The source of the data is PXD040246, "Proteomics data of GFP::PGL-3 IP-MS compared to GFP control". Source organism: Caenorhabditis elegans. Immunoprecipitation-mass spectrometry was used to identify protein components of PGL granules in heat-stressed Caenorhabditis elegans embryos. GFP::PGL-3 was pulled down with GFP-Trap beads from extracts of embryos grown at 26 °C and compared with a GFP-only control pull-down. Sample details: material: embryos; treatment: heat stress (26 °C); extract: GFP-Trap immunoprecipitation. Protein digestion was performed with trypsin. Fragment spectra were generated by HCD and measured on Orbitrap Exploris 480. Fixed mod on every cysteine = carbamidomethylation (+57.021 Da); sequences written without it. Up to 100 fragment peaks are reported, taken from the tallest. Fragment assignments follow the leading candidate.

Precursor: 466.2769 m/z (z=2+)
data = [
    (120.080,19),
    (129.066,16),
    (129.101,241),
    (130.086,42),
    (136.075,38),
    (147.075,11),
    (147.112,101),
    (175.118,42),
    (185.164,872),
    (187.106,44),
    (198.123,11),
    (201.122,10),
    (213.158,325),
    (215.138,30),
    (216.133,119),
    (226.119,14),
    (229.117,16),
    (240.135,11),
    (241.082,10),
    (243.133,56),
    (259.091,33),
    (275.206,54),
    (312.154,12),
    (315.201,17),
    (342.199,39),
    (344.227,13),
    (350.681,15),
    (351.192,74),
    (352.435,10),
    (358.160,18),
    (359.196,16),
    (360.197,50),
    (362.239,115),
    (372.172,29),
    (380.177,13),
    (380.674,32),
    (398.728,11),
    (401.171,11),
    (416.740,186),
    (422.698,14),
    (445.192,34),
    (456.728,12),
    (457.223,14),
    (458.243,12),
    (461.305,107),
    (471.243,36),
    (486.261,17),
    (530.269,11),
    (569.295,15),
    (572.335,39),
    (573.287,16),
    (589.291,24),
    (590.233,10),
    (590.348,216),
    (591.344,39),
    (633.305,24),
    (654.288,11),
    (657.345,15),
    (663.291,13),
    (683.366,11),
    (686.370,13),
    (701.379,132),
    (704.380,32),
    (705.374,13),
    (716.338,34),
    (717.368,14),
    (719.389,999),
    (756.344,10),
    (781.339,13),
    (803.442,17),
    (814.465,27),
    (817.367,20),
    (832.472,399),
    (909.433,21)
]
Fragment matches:
147.112	y1 +K
275.206	y2 +K
362.239	y3 +S
461.305	y4 +V
590.348	y5 +E
719.389	y6 +E
360.197	y6++
832.472	y7 +L
416.740	y7++
213.158	b2 +VL
342.199	b3 +E
471.243	b4 +E
657.345	b6 +VS
129.101	y1-H2O
130.086	y1-NH3
344.227	y3-H2O
572.335	y5-H2O
701.379	y6-H2O
351.192	y6-H2O++
814.465	y7-H2O
185.164	a2
187.106	internal-VS
198.123	internal-SK-H2O
201.122	internal-EV-CO
215.138	internal-LE-CO
216.133	internal-SK
229.117	internal-EV
241.082	internal-EE-H2O
243.133	internal-LE
259.091	internal-EE
315.201	internal-VSK
358.160	internal-EEV
372.172	internal-LEE
445.192	internal-EEVS
Plausible peptides:
1. VLEEVSKK [99%]
PTMs: none
Elemental formula: C41H74N10O14
Calculated monoisotopic mass: 930.5386 Da
Mass error: +0.7 ppm
Cleavages seen: 7 of 7
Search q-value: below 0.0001
Protein match: poly(A)-specific ribonuclease (ccr-4, B3GWC3)
Taxon: Caenorhabditis elegans
Observed mass: 930.539 Da
Order not shown by the fragments: none